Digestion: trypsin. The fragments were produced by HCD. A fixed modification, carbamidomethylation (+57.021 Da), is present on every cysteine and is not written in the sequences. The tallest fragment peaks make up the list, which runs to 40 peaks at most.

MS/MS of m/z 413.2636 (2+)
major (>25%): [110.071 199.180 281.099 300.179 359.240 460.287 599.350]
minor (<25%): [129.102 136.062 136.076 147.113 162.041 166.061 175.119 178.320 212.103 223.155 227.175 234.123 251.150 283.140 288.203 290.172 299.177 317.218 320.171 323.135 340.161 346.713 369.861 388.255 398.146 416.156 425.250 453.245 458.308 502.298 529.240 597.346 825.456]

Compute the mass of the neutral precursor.
Using (m/z − 1.00728) × 2, the mass is 824.513 Da.

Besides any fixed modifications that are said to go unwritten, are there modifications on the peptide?
No, there is none to report.

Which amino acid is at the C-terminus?
It is lysine (K).

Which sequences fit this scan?
LLPNAGLK
Reliability: very strong

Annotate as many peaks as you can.
y6+ (599.350); a2+ (199.180); y6++ (300.179); y5+ (502.298); y4+ (388.255); y1-H2O+ (129.102); int. PNAG (340.161); b2+ (227.175); y3+ (317.218); int. PNAGL (453.245); int. PNA (283.140); y1+ (147.113)
Likely interfering peptide: LHYDLHTAIR [z=3] - y1+ (175.119); b2+ (251.150); y2+ (288.203); y3+ (359.240); y4+ (460.287); b4+ (529.240); y5+ (597.346); y7+ (825.456)